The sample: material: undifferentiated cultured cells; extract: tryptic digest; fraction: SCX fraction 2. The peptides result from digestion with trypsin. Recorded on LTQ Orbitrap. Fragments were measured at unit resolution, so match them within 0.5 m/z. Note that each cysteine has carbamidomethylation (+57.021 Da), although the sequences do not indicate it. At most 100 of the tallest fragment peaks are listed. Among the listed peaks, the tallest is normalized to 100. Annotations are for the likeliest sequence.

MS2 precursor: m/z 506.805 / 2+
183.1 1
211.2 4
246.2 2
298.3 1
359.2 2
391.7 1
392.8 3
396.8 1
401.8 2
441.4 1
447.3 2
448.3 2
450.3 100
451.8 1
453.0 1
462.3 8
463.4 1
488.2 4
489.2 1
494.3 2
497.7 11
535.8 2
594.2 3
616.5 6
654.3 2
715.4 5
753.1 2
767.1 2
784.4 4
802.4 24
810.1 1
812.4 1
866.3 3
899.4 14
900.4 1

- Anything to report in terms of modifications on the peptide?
  No modification to report.

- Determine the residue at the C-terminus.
  The residue is lysine (K).

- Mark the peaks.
  488.2 [y(4)]; 616.5 [y(5)]; 715.4 [y(6)]; 802.4 [y(7)]; 401.8 [y(7)++]; 899.4 [y(8)]; 450.3 [y(8)++]; 211.2 [b(2)]; 866.3 [b(8)]; 784.4 [y(7)-H2O]; 392.8 [y(7)-H2O++]; 497.7 [precursor-H2O++]; 489.2 [y(4) isotope]; 900.4 [y(8) isotope]

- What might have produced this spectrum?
  IPSVQELVK
Estimated probability: 0.99
Could also be: n/a

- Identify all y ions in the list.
  y4, y5, y6, y7 and y8.

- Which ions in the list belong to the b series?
  b2 and b8.

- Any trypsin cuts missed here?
  It has none.

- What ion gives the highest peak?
  The signal at m/z 450.3 is annotated y(8)++: the last 8 residues (PSVQELVK), charge 2+.